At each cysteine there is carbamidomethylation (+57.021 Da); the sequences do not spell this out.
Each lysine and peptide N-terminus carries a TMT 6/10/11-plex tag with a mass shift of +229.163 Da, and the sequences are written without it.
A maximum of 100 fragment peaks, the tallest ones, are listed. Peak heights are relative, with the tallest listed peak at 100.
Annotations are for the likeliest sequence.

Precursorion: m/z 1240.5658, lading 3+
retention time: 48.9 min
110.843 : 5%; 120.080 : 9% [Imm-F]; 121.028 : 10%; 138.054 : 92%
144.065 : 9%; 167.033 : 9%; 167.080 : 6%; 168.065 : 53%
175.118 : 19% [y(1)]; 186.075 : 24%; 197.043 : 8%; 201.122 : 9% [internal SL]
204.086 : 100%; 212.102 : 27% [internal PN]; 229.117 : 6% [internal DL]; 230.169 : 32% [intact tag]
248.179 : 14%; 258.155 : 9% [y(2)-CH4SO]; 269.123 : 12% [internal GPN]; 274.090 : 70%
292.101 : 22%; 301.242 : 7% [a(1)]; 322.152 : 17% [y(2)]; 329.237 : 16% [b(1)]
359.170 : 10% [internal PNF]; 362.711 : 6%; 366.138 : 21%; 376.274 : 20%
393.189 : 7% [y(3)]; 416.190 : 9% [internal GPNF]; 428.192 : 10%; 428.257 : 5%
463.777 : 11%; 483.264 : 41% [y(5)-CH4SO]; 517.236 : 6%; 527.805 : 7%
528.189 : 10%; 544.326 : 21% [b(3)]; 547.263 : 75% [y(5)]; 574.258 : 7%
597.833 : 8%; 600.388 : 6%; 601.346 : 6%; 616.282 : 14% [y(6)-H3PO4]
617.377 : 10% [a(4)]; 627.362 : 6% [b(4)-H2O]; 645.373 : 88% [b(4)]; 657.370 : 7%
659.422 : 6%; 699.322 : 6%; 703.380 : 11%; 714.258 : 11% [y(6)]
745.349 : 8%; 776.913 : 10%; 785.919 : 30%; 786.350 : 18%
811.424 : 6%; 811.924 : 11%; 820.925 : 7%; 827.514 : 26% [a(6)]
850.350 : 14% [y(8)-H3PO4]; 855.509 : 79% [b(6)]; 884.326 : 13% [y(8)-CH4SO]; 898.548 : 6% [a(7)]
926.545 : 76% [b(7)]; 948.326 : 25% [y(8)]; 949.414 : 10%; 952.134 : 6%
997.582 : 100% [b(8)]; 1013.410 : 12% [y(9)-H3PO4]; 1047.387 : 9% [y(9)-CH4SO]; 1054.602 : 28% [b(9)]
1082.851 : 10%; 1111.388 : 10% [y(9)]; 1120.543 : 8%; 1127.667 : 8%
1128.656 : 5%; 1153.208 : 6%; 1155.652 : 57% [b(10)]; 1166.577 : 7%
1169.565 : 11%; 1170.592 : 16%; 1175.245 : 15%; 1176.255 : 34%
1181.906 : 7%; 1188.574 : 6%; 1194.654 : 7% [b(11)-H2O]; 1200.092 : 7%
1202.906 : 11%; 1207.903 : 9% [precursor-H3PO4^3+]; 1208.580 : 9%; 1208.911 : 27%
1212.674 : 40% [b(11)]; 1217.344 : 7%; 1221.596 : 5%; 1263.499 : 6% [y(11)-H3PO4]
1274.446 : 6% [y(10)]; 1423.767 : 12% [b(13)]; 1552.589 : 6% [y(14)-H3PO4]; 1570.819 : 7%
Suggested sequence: VSQTPIAAGTGPNFSLADLDSSSYYSM(ox)S(ph)PGAM(ox)R [high]
Monoisotopic mass: 3718.6735 Da | Bond coverage: 18 of 32 | Stretches of unproven order: S2-Q3, P5-I6, P12-N13, F14-S23, S26-M27, P29-G30

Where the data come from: The sample analysed here came from Danio rerio. Recorded for this sample: material: liver; extract: IMAC phosphopeptide enrichment; tmt mix: wild type and elovl6 knockout livers. Proteins were proteolysed with trypsin. MS/MS on Q Exactive Plus, fragmentation by HCD.